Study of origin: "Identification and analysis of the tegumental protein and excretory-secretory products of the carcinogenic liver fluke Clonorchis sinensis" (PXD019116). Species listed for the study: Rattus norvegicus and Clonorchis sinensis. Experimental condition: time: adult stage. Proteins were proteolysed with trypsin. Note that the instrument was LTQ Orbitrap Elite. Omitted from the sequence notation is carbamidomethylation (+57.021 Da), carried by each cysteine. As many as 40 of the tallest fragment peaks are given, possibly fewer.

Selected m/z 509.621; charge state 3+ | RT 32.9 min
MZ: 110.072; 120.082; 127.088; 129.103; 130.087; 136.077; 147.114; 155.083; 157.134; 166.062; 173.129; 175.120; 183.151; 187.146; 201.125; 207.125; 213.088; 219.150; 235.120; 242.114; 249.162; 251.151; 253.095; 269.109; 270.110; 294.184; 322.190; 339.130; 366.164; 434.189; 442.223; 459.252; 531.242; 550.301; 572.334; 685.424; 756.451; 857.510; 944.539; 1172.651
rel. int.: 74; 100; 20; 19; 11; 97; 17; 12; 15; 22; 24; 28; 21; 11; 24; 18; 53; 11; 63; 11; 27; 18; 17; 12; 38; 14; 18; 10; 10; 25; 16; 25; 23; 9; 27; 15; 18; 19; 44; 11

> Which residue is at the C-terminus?
Arginine, written R.

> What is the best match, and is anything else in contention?
LSGPDLSTALIHFR
Probability correct: 99%

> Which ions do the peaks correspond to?
y1 = 175.120 | y2 = 322.190 | y3 = 459.252 | y4 = 572.334 | y5 = 685.424 | y6 = 756.451 | y7 = 857.510 | y8 = 944.539 | y10 = 1172.651 | b2 = 201.125 | y3-NH3 = 442.223 | a2 = 173.129 | internal GP-CO = 127.088 | internal GP = 155.083 | internal PD = 213.088 | internal SGP = 242.114 | internal IH = 251.151 | internal GPD = 270.110 | imm H = 110.072 | imm F = 120.082